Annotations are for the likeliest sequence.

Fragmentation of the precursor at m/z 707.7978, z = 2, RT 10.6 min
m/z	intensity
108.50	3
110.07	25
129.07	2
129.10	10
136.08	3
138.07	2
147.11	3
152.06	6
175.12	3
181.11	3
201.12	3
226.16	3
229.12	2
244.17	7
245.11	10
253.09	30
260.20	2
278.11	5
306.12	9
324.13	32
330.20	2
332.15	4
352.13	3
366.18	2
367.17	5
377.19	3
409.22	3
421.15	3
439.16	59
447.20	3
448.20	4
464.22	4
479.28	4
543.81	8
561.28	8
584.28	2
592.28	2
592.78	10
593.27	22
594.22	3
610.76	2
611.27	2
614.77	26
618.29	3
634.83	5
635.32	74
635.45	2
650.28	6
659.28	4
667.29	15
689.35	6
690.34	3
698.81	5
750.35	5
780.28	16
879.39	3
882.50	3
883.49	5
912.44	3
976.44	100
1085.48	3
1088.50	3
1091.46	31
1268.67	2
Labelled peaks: 175.12 y1 +R | 409.22 y3 +FS | 635.32 y5 +PE | 750.35 y6 +D | 879.39 y7 +E | 976.44 y8 +P | 1091.46 y9 +D | 614.77 y10^2 +H | 650.28 y11^2 +A | 324.13 b3 +DAH | 439.16 b4 +D | 780.28 b7 +PED | 618.29 y5-NH3 | 306.12 b3-H2O | 421.15 b4-H2O | 253.09 internal HD | 110.07 immonium H
Best candidate: DAHDPEDPEFSR
Match confidence: near certain, 99%
Could also be: none
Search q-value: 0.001; From protein: Nicotinamidase/pyrazinamidase (SAMN02745219_00961, A0A1M6DL03); Location: 54-65; Neutral mass: 1413.581 Da; Specificity: one end was not made by the enzyme; Stretches of unproven order: P8-E9, F10-S11

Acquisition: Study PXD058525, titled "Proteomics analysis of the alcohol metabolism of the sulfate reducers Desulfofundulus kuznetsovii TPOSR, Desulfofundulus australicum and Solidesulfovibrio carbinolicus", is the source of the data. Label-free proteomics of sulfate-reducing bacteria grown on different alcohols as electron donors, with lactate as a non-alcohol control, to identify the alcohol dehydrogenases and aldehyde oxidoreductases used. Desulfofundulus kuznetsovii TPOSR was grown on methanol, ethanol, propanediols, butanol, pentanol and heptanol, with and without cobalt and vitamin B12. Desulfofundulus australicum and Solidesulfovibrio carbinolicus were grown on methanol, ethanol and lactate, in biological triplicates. Recorded for this sample: organism: Desulfofundulus kuznetsovii; strain: TPOSR; material: cells; genotype: wild type; treatment: electron donor: lactate (control); dose: 20 mM; time: mid-exponential phase; setting: 55 °C. Digested with trypsin. Spectra were recorded on Orbitrap Exploris 480 using HCD fragmentation.